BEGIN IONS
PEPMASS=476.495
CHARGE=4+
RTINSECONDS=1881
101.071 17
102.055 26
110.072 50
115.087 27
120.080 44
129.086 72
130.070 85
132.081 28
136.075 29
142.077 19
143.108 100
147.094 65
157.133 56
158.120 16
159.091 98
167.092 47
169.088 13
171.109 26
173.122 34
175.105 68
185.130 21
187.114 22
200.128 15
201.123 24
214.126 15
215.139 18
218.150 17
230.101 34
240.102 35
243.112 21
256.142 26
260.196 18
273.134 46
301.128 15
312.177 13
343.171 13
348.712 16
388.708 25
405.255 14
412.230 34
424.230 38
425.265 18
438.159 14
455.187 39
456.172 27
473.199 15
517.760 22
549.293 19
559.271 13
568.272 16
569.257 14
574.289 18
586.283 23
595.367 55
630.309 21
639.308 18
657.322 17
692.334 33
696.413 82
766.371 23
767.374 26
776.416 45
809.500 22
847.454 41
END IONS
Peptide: QQTDIAVNWAGGLHH[Carbamidomethyl]AK
Estimated probability: 80%
Also possible: QQTDIAVNWAGGLH[Carbamidomethyl]HAK, probability 5%; other, probability 15%
The site of the modification is ambiguous.
Species: Homo sapiens
Identified fragments for the first candidate:
immonium W: 159.09
immonium H: 110.07
y7: 776.42
y8: 847.45
b4-H2O: 455.19
y8++: 424.23
y3: 412.23
b4-NH3: 456.17
y7++: 388.71
y2-NH3: 201.12
b5: 586.28
y4: 549.29
y10++: 574.29
b6-H2O: 639.31
a1: 101.07
b6: 657.32
y2: 218.15
b5-H2O: 568.27
b4: 473.20
b5-NH3: 569.26

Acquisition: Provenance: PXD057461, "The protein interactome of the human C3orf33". Sample: Homo sapiens. Conditions of this sample: strain: U2OS; material: cells; genotype: stable expression of 3xFlag-tagged C3orf33; treatment: anti-Flag affinity purification; medium: DMEM high glucose with 10% FBS; extract: anti-Flag bead eluate (3xFlag peptide competition). Peptides were produced with trypsin as the protease. For these measurements the instrument was Q Exactive.